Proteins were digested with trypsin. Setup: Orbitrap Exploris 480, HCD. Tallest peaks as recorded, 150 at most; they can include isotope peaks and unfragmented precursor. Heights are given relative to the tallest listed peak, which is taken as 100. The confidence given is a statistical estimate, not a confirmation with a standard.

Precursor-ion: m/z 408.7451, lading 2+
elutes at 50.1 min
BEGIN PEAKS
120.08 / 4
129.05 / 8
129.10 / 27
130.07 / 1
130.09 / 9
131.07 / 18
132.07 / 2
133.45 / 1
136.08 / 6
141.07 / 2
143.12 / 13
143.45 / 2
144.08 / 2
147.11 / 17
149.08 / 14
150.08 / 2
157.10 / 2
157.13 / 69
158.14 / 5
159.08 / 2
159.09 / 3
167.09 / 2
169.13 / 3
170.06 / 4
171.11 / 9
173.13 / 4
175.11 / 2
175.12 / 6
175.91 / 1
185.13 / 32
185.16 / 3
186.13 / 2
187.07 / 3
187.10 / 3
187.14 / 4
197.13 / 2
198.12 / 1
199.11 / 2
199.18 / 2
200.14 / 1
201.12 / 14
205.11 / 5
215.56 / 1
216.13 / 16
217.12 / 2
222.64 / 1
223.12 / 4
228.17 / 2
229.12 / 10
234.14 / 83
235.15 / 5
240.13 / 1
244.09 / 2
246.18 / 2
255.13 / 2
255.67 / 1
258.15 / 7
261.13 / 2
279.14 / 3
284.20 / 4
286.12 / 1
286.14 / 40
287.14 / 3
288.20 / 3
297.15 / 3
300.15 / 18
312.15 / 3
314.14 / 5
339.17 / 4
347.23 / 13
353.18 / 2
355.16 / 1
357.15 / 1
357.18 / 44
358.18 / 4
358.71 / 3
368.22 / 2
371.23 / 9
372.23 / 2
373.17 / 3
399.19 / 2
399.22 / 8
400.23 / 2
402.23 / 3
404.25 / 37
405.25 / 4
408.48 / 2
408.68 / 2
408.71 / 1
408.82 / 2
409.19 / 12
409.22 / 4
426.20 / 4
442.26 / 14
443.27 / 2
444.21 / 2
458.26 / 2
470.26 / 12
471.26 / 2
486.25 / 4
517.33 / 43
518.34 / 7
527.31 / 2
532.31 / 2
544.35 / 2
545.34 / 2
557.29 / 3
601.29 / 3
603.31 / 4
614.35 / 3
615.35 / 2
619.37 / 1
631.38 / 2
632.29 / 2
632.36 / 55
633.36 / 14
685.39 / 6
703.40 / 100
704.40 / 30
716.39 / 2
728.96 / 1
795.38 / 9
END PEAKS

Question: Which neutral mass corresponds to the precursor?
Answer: 815.476 Da, i.e. (m/z − 1.00728) × 2.

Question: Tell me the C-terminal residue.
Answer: Lysine (K).

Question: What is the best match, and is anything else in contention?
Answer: IADLGISK
Est. probability: 99%
Lower-ranked matches: none found

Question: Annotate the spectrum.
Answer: 703.40 [y7], 234.14 [y2], 157.13 [a2], 632.36 [y6], 357.18 [int. ADLG], 517.33 [y5], 286.14 [int. DLG], 404.25 [y4], 185.13 [b2], 704.40 [y7 M+1], 129.10 [y1-H2O], 300.15 [b3], 147.11 [y1], 216.13 [y2-H2O], 201.12 [int. IS], 442.26 [a5], 633.36 [y6 M+1], 347.23 [y3], 143.12 [int. LG-CO], 470.26 [b5], 229.12 [int. DL], 130.09 [y1-NH3], 371.23 [int. LGIS], 171.11 [int. LG], 399.22 [int. DLGI], 258.15 [int. GIS], 518.34 [y5 M+1], 685.39 [y7-H2O], 235.15 [y2 M+1], 158.14 [a2 M+1], 173.13 [int. IS-CO], 284.20 [int. LGI], 358.18 [int. ADLG M+1], 405.25 [y4 M+1], 187.07 [int. AD], 287.14 [int. DLG M+1], 614.35 [y6-H2O], 443.27 [a5 M+1], 471.26 [b5 M+1], 159.08 [int. AD-CO], 217.12 [y2-NH3], 186.13 [b2 M+1], 400.23 [int. DLGI M+1], 372.23 [int. LGIS M+1], 240.13 [int. GIS-H2O]

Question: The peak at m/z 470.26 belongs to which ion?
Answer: The ion at m/z 470.26 is b5, corresponding to the first 5 residues (IADLG), charge 1+.